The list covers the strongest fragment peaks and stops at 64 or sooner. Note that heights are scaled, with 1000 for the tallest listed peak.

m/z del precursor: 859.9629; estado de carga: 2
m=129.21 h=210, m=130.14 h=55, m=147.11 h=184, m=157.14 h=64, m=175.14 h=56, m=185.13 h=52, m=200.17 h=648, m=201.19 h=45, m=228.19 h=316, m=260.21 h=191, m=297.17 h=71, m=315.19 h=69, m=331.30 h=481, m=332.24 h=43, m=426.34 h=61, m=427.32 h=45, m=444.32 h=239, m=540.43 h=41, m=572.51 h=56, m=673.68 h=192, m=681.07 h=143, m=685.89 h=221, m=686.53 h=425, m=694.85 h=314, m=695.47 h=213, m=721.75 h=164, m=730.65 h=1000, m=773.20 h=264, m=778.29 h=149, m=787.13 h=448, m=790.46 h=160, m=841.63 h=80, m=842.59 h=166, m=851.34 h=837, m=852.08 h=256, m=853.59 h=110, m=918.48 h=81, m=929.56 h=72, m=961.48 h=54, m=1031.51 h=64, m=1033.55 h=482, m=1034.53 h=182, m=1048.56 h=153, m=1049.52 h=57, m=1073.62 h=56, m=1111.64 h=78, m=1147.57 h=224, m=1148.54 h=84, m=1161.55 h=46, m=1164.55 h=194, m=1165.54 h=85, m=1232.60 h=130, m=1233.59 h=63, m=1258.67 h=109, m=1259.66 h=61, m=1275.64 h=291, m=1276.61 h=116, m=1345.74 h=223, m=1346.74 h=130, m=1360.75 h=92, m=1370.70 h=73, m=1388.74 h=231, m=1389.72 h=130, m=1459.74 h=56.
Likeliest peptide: NISFGRDQDNKIAIK - secure
Modifications: none
Elemental formula: C74H123N23O24
Intensity explained: 68%
Cleavages seen: 10 of 14
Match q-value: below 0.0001
Residues whose order the peaks leave open: N1-I2, F4-D7
Fragment ions:
y1 147.11
y2 260.21
y3 331.30
y5 572.51
y6 686.53
y8 929.56
b2 228.19
b3 315.19
b7 790.46
b8 918.48
b9 1033.55
b10 1147.57
b11 1275.64
b12 1388.74
b12^2+ 694.85
b13 1459.74
b13^2+ 730.65
b14^2+ 787.13
y1-H2O 129.21
y4-H2O 426.34
b3-H2O 297.17
b11-NH3 1258.67
b12-H2O 1370.70
a2 200.17
a12 1360.75
y4 or b4-H2O 444.32
prec-H2O^2+ 851.34
b9 isotope 1034.53
b10 isotope 1148.54
b11-NH3 isotope 1259.66
b11 isotope 1276.61
b12 isotope 1389.72

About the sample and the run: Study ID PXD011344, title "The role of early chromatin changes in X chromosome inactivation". The sample comes from Mus musculus. Protease for the digest: trypsin. For these measurements the instrument was Orbitrap Fusion and fragmentation was done by HCD. Expect fragment mass errors of up to 0.5 m/z.